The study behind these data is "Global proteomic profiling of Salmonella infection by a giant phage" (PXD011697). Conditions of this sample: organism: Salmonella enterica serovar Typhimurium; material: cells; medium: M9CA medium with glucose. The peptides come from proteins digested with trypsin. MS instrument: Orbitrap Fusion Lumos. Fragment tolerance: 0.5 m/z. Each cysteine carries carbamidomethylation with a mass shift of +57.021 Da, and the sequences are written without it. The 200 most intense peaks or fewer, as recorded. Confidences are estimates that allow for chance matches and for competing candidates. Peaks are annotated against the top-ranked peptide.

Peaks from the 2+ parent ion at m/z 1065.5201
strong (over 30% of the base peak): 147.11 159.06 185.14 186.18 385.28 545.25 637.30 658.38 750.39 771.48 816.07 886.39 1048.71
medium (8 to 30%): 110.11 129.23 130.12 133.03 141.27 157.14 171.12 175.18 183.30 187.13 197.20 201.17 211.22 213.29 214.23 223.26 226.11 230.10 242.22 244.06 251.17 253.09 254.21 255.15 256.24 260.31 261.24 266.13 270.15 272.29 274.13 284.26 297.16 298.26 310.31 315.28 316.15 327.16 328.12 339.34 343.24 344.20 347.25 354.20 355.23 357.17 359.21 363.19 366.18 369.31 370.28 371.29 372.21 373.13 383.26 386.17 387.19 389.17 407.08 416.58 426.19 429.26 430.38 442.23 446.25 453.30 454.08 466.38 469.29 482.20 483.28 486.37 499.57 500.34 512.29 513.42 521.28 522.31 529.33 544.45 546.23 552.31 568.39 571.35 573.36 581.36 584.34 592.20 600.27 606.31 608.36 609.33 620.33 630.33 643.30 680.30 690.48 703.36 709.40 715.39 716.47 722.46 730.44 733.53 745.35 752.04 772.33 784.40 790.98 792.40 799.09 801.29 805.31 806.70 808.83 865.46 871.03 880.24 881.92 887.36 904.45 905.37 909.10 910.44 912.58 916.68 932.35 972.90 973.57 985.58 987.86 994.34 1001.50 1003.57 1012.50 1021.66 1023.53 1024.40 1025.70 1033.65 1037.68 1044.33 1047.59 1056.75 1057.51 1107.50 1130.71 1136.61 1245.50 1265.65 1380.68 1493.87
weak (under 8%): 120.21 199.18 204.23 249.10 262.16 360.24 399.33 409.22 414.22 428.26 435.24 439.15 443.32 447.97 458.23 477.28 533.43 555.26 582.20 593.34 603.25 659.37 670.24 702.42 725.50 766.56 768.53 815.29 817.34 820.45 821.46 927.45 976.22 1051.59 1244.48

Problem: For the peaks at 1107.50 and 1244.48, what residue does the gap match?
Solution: The match is histidine (H): gap 136.98, residue mass 137.06.

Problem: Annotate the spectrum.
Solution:
m/z 175.18: y1
m/z 272.29: y2
m/z 385.28: y3
m/z 571.35: y5
m/z 658.38: y6
m/z 771.48: y7
m/z 886.39: y8
m/z 1023.53: y9
m/z 1136.61: y10
m/z 1265.65: y11
m/z 1380.68: y12
m/z 1493.87: y13
m/z 372.21: b3
m/z 637.30: b5
m/z 750.39: b6
m/z 865.46: b7
m/z 1107.50: b9
m/z 1244.48: b10
m/z 157.14: y1-H2O
m/z 255.15: y2-NH3
m/z 354.20: b3-H2O
m/z 355.23: b3-NH3
m/z 482.20: b4-H2O
m/z 620.33: b5-NH3
m/z 344.20: a3
m/z 609.33: a5
m/z 500.34: y4 or b4
m/z 816.07: y14++ or b14++
m/z 1056.75: prec-H2O++
m/z 110.11: H immonium
m/z 159.06: W immonium
m/z 386.17: y3 13C
m/z 659.37: y6 13C
m/z 772.33: y7 13C
m/z 887.36: y8 13C
m/z 1024.40: y9 13C

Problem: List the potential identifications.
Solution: ANWQHIDELHDISADLPR
P(correct): 0.99